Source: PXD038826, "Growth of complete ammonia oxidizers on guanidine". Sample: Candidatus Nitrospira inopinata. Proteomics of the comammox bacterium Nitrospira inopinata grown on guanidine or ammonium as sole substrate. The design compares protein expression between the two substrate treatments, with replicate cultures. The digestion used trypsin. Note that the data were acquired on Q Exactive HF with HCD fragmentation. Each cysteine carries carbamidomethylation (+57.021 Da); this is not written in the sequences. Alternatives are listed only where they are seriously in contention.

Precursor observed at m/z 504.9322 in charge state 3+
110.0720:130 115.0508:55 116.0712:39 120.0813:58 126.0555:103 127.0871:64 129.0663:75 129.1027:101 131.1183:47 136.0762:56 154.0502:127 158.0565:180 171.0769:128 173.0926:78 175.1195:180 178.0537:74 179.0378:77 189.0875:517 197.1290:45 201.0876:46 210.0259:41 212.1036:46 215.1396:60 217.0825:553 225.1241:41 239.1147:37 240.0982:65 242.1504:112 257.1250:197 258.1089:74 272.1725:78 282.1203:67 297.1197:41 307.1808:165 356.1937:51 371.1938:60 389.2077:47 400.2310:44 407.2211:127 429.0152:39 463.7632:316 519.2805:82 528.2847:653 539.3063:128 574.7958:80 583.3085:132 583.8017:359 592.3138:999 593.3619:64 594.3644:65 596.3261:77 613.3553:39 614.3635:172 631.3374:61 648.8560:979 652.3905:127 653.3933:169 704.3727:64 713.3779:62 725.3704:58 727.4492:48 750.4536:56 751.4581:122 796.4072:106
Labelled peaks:
175.1195 y1 +R
272.1725 y2 +P
400.2310 y3 +Q
613.3553 y5 +GR
307.1808 y5++
407.2211 y7++ +AE
463.7632 y8++ +I
528.2847 y9++ +E
592.3138 y10++ +Q
648.8560 y11++ +I
713.3779 y12++ +E
217.0825 b2 +SE
539.3063 y4-NH3
596.3261 y5-NH3
725.3704 y6-NH3
796.4072 y7-NH3
519.2805 y9-H2O++
583.3085 y10-H2O++
583.8017 y10-NH3++
704.3727 y12-H2O++
189.0875 a2
173.0926 AE-CO internal
201.0876 AE internal
240.0982 QE-H2O internal
242.1504 IQ internal
258.1089 QE internal
371.1938 EIQ internal
Best candidate: SEIQEIAEGRQPR (prob. 99%)
Explained intensity: 67%
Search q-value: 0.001
Stretches of unproven order: A7-E8, G9-R10